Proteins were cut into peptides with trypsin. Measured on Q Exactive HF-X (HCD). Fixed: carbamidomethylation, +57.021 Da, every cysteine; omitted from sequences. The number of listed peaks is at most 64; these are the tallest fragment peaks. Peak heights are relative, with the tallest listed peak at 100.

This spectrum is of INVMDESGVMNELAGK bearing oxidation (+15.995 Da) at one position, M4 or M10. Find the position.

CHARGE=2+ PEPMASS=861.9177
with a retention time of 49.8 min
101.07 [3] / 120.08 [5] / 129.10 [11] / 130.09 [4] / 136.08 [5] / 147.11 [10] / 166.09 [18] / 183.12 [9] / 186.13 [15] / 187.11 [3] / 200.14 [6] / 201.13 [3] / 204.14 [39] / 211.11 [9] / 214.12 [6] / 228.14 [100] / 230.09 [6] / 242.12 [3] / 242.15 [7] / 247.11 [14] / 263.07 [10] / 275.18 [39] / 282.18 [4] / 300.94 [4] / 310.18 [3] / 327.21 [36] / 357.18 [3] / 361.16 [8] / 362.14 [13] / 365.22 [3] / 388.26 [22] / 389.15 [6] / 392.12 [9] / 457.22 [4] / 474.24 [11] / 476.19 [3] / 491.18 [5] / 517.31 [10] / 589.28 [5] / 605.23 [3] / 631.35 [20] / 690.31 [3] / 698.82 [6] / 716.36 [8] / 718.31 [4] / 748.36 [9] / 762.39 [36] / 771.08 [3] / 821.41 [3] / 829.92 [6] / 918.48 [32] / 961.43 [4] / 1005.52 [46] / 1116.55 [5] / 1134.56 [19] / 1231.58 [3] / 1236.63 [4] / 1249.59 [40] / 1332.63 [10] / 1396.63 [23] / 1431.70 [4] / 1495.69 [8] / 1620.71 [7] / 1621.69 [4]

The modification resides on M4; written in full, INVM(+15.99)DESGVMNELAGK. M4 fits y7 at 762.39, y10 at 1005.52 and y12 at 1249.59; the alternative, M10, fails to.

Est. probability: 0.99
Annotated peaks: y1-H2O 129.10; y1-NH3 130.09; y1 147.11; y2-H2O 186.13; y2-NH3 187.11; a2 200.14; y2 204.14; b2-NH3 211.11; NV internal 214.12; b2 228.14; LAG internal 242.15; VM(+15.99) internal 247.11; M(+15.99)D internal 263.07; y3 275.18; b3-NH3 310.18; b3 327.21; NEL internal 357.18; NVM(+15.99) internal 361.16; VM(+15.99)D internal 362.14; y4 388.26; M(+15.99)DE internal 392.12; b4-NH3 457.22; b4 474.24; NVM(+15.99)D internal 476.19; VM(+15.99)DE internal 491.18; y5 517.31; b5 589.28; y6 631.35; y13^2 698.82; y14-CH4SO^2 716.36; y14^2 748.36; y7 762.39; y9 918.48; y10 1005.52; y11-H2O 1116.55; y11 1134.56; y12-H2O 1231.58; y12 1249.59; y13-CH4SO 1332.63; y13 1396.63; y14-CH4SO 1431.70; y14 1495.69